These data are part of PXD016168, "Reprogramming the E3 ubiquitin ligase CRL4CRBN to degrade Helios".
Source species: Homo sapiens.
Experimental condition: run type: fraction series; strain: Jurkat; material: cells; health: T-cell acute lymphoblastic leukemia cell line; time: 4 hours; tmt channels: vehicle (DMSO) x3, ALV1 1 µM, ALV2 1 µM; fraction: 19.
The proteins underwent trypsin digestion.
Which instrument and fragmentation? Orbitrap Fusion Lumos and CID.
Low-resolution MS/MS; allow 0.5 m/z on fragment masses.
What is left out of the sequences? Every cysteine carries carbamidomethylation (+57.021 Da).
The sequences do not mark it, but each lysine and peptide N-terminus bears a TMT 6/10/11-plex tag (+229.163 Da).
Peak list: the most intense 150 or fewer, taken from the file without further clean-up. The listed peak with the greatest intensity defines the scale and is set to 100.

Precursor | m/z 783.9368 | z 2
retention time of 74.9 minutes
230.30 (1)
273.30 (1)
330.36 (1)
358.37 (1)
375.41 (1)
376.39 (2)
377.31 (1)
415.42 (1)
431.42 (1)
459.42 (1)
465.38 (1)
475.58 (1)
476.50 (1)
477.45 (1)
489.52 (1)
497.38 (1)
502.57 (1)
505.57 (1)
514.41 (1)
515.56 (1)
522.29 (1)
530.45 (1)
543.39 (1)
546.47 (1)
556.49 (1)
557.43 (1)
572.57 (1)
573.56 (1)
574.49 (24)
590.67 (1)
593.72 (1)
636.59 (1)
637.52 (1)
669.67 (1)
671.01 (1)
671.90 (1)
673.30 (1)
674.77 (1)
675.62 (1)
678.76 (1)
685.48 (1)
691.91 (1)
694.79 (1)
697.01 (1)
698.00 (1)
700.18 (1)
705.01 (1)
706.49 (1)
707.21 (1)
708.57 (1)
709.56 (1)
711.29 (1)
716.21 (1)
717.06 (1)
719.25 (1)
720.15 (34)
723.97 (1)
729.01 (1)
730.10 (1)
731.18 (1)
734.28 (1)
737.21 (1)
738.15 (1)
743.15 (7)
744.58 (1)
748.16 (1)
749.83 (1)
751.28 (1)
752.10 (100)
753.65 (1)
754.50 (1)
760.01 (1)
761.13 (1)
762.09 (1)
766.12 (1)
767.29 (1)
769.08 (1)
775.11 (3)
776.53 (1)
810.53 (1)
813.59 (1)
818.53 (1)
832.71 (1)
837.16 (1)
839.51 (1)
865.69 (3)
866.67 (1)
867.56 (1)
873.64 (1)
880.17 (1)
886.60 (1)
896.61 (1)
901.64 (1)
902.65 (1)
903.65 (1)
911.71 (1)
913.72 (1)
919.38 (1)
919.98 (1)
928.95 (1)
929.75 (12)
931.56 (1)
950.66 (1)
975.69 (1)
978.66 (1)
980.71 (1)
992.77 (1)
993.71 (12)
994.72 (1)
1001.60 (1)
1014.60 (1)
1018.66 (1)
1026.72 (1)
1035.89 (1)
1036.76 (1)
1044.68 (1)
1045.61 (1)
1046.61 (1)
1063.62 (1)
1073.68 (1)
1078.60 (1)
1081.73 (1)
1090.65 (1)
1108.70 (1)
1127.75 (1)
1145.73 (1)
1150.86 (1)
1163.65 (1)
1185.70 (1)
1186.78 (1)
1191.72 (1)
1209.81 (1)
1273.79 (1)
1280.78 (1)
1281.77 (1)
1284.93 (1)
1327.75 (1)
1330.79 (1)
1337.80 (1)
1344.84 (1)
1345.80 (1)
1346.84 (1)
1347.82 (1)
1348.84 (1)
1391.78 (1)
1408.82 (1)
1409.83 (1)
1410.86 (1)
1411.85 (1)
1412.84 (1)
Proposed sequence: QTDPM(+15.99)IM(+15.99)LK - 90%
PTMs: oxidation on M5 and oxidation on M7
Monoisotopic mass: 1565.8563 Da
Precursor mass error: +1.8 ppm
Bond coverage: 1 of 8
Source protein: WD40 repeat-containing protein SMU1 (SMU1, Q2TAY7)
Position in protein: 99-107
Peak annotations: 574.49: b3; 775.11: precursor-18^2+; 993.71: y6; 994.72: y6 M+1